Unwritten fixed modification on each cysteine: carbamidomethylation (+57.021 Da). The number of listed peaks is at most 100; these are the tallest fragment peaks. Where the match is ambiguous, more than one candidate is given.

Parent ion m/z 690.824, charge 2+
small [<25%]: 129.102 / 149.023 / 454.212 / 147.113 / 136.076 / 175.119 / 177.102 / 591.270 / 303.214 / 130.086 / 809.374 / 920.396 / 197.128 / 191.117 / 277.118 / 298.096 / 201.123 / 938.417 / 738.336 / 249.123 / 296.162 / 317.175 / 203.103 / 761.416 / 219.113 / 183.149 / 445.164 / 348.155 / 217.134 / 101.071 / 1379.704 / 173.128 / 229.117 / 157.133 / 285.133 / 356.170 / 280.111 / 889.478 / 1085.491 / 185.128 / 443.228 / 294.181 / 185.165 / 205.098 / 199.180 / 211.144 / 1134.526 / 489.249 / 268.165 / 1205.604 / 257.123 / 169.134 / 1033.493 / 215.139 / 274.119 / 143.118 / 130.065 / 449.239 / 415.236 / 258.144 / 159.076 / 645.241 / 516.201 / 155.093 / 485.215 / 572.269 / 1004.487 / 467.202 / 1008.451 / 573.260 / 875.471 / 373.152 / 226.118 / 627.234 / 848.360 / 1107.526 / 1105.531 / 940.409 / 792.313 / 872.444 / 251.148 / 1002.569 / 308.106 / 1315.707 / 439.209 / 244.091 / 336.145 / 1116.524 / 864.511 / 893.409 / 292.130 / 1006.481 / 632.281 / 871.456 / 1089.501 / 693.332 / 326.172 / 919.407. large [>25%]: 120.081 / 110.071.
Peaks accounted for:
101.071	Imm-Q
110.071	Imm-H
120.081	Imm-F
129.102	y1-H2O
130.086	y1-NH3
147.113	y1
157.133	internal-IA-CO
185.128	internal-IA
191.117	internal-AF-CO
197.128	a2
219.113	internal-AF
249.123	internal-FE-CO
268.165	a3
277.118	internal-FE
280.111	internal-CF-CO
285.133	internal-FH
294.181	y2
296.162	b3
298.096	internal-HC
308.106	internal-CF
348.155	internal-AFE
356.170	internal-AFH
415.236	a4
443.228	b4
445.164	internal-FHC
454.212	y3
485.215	internal-EAFH
516.201	internal-AFHC
572.269	b5
573.260	y4-H2O
591.270	y4
738.336	y5
809.374	y6
938.417	y7
1085.491	y8
Best hit: (-17.03)-QIAFEAFHCFK
Confidence: secure, 99%
Elemental formula: C66H89N15O16S; Neutral mass: 1379.633 Da; Order not fixed by the main ion series: Q1-A3

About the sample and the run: The sample was taken from Schistosoma mansoni. The sample: material: male head; time: adult, 45 days after mouse infection; sex: male. Protease: trypsin.